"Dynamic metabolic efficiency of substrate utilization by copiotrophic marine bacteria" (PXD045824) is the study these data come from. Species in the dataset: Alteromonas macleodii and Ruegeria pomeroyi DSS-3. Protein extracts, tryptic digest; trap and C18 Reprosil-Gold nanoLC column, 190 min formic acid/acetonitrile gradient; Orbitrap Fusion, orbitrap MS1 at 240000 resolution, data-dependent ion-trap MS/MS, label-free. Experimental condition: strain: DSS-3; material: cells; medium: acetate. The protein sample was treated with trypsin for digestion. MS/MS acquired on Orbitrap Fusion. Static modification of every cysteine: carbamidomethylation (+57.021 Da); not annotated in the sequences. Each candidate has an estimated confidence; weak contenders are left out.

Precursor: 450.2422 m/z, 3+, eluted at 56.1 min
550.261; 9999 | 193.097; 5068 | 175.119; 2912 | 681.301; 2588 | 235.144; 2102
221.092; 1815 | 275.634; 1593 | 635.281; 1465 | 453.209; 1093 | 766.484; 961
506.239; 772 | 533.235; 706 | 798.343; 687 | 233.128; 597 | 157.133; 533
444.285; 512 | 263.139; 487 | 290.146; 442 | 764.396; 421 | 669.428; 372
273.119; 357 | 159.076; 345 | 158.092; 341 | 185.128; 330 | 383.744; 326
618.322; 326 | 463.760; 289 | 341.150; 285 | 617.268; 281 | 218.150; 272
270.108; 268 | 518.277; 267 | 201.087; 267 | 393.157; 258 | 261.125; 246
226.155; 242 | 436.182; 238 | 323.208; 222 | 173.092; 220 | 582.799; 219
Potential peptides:
* LAESALKESMAAK | high
Chemical formula: C57H101N15O20S; Calculated mass: 1347.7068 Da; Error: -1.5 ppm; Intensity explained: 6%; Backbone bonds with an ion: 5 of 12; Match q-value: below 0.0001; Protein: Uncharacterized protein (SPO2721, Q5LPX5); Residues the ladder does not order: S4-L6, K7-A11, A12-K13
Peaks accounted for:
157.133,a2
185.128,b2
218.150,y2
518.277,y10²⁺
582.799,y11²⁺
618.322,y12²⁺
764.396,y7